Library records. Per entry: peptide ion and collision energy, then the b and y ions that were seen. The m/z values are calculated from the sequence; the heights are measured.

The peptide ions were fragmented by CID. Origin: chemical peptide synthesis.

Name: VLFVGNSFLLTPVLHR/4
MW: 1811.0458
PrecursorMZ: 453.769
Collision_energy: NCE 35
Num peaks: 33
175.12 3 y1
175.45 3 y4^3
213.13 60 y3^2
213.16 60 b2
241.48 1 y6^3
279.18 3 y7^3
311.20 45 y5^2
312.18 6 y2
316.87 9 y8^3
360.23 52 b3
361.72 41 y6^2
365.89 25 y9^3
418.26 96 y7^2
425.26 49 y3
432.92 73 y11^3
459.30 12 b4
474.80 100 y8^2
484.95 5 y13^3
516.32 6 b5
524.33 2 y4
533.97 76 y14^3
548.34 30 y9^2
571.67 2 y15^3
591.85 11 y10^2
621.38 6 y5
630.36 14 b6
648.87 1 y11^2
677.39 10 y12^2
717.39 33 b7
722.43 2 y6
819.47 1 b15^2
864.46 18 b8
977.55 1 b9

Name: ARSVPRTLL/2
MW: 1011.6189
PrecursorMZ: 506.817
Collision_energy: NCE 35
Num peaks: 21
228.15 17 b2
245.19 7 y2
256.15 3 b5^2
300.20 1 y5^2
315.18 11 b3
334.20 56 b6^2
349.73 2 y6^2
384.73 33 b7^2
393.25 2 y7^2
414.25 38 b4
441.27 54 b8^2
471.30 14 y8^2
502.33 1 y4
511.30 2 b5
599.39 79 y5
667.40 1 b6
698.46 24 y6
768.45 3 b7
785.49 100 y7
881.53 1 b8
941.59 1 y8

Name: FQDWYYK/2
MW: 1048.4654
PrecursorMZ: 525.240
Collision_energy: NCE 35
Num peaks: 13
276.13 28 b2
310.18 5 y2
330.16 1 y4^2
387.68 1 y5^2
391.16 7 b3
451.71 4 y6^2
473.24 5 y3
577.24 2 b4
659.32 10 y4
740.30 3 b5
774.35 100 y5
902.40 8 y6
903.37 7 b6

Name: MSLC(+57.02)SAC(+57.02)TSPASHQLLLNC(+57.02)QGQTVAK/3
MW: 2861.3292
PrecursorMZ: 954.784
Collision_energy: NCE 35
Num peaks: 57
273.67 1 y5^2
302.18 1 y6^2
317.22 2 y3
332.16 1 b3
418.27 6 y4
446.22 2 y8^2
492.19 4 b4
503.24 1 y9^2
546.32 2 y5
559.78 3 y10^2
579.23 1 b5
603.35 12 y6
616.33 4 y11^2
650.26 6 b6
672.87 1 y12^2
731.40 11 y7
736.90 1 y13^2
759.81 3 b14^2
805.43 5 y14^2
810.29 5 b7
816.35 14 b15^2
848.94 11 y15^2
872.89 25 b16^2
884.46 4 y16^2
891.44 23 y8
911.34 19 b8
929.44 24 b17^2
932.99 69 y17^2
976.50 44 y18^2
986.46 6 b18^2
998.37 3 b9
1005.48 59 y9
1027.03 49 y19^2
1066.47 8 b19^2
1095.43 2 b10
1107.04 92 y20^2
1118.56 42 y10
1130.50 10 b20^2
1166.46 2 b11
1186.08 100 y22^2
1223.04 8 b22^2
1231.65 21 y11
1253.50 1 b12
1266.09 67 y23^2
1273.57 8 b23^2
1323.10 19 b24^2
1344.73 3 y12
1390.55 1 b13
1472.79 2 y13
1518.61 1 b14
1609.85 1 y14
1631.70 2 b15
1696.88 1 y15
1744.78 3 b16
1857.87 2 b17
1864.97 1 y17
1971.91 1 b18

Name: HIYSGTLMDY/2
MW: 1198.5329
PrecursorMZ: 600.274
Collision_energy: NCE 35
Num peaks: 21
182.08 15 y1
251.15 8 b2
297.11 63 y2
330.16 1 b6^2
386.70 5 b7^2
414.21 7 b3
428.15 29 y3
452.22 25 b8^2
501.25 14 b4
509.74 35 b9^2
541.23 14 y4
558.27 3 b5
642.28 2 y5
659.31 20 b6
699.30 2 y6
772.40 63 b7
786.33 5 y7
903.44 100 b8
949.40 1 y8
1018.47 71 b9
1062.48 1 y9

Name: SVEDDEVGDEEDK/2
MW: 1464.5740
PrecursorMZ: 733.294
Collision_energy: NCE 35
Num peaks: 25
262.14 2 y2
316.15 4 b3
391.18 4 y3
396.17 1 y7^2
431.18 5 b4
518.21 1 y9^2
520.22 11 y4
546.20 6 b5
575.72 1 y10^2
635.25 11 y5
640.24 39 y11^2
675.25 14 b6
689.78 3 y12^2
692.27 100 y6
774.32 22 b7
791.34 37 y7
831.34 4 b8
920.38 12 y8
946.36 8 b9
1035.41 13 y9
1075.41 5 b10
1150.44 27 y10
1204.45 5 b11
1279.48 40 y11
1319.48 4 b12

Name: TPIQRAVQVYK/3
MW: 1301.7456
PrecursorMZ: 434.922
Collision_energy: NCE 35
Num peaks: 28
147.11 2 y1
199.11 6 b2
205.13 1 y3^2
269.16 1 y4^2
298.68 2 b5^2
310.18 2 y2
312.19 3 b3
334.20 2 b6^2
354.21 1 y6^2
383.73 4 b7^2
409.24 3 y3
440.25 1 b4
447.76 3 b8^2
496.29 35 y8^2
497.30 7 b9^2
537.30 5 y4
552.83 100 y9^2
578.83 2 b10^2
596.35 1 b5
601.36 63 y10^2
636.37 1 y5
667.39 1 b6
707.41 1 y6
766.46 1 b7
863.51 1 y7
894.52 1 b8
991.57 1 y8
993.58 1 b9

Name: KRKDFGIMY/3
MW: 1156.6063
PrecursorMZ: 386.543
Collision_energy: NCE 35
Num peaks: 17
143.11 1 b2^2
182.08 16 y1
207.15 1 b3^2
264.67 1 b4^2
313.12 2 y2
338.20 1 b5^2
366.71 1 b6^2
413.30 1 b3
423.25 6 b7^2
483.23 1 y4
488.77 100 b8^2
528.33 1 b4
630.30 1 y5
675.39 1 b5
732.42 1 b6
745.32 1 y6
845.50 1 b7

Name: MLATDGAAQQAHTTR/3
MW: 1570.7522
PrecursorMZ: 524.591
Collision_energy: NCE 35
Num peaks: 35
175.12 1 y1
189.11 1 y3^2
245.13 8 b2
257.64 1 y4^2
276.17 1 y2
293.16 1 y5^2
316.17 3 b3
357.19 1 y6^2
377.21 1 y3
417.22 1 b4
421.22 1 y7^2
456.74 3 y8^2
492.25 1 y9^2
514.27 1 y4
520.77 1 y10^2
532.24 1 b5
578.28 9 y11^2
585.31 2 y5
589.27 1 b6
598.28 1 b12^2
628.80 20 y12^2
660.30 1 b7
664.32 100 y13^2
699.33 1 b14^2
713.37 1 y6
720.86 16 y14^2
731.34 1 b8
841.43 1 y7
859.40 1 b9
912.46 1 y8
983.50 1 y9
987.46 1 b10
1040.52 1 y10
1058.49 1 b11
1155.55 1 y11

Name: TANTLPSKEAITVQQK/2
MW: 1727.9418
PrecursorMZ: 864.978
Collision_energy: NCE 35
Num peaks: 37
275.17 1 y2
287.14 1 b3
388.18 3 b4
403.23 3 y3
458.76 1 y8^2
501.27 5 b5
502.30 4 y4
507.27 1 b10^2
522.81 1 y9^2
566.32 1 y10^2
598.32 1 b6
603.35 11 y5
614.85 5 y11^2
663.87 1 b13^2
671.39 5 y12^2
685.35 1 b7
716.43 4 y6
721.91 3 y13^2
778.94 11 y14^2
787.47 6 y7
791.93 3 b15^2
813.45 1 b8
814.45 2 y15^2
916.51 7 y8
942.49 3 b9
1013.53 3 b10
1044.60 2 y9
1126.61 8 b11
1131.64 3 y10
1227.66 2 b12
1228.69 100 y11
1326.73 6 b13
1341.77 4 y12
1442.82 1 y13
1454.78 4 b14
1556.86 1 y14
1582.84 1 b15

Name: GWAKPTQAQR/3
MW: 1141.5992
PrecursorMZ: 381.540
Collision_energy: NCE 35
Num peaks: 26
152.09 1 y2^2
175.12 1 y1
187.61 2 y3^2
222.12 1 b4^2
244.11 26 b2
251.64 1 y4^2
270.65 1 b5^2
302.16 1 y5^2
303.18 1 y2
315.15 2 b3
321.17 1 b6^2
350.69 1 y6^2
374.21 7 y3
414.74 5 y7^2
420.72 1 b8^2
443.24 1 b4
450.26 100 y8^2
484.75 1 b9^2
502.27 1 y4
540.29 1 b5
543.30 1 y9^2
603.32 1 y5
641.34 1 b6
700.37 3 y6
769.40 1 b7
840.44 1 b8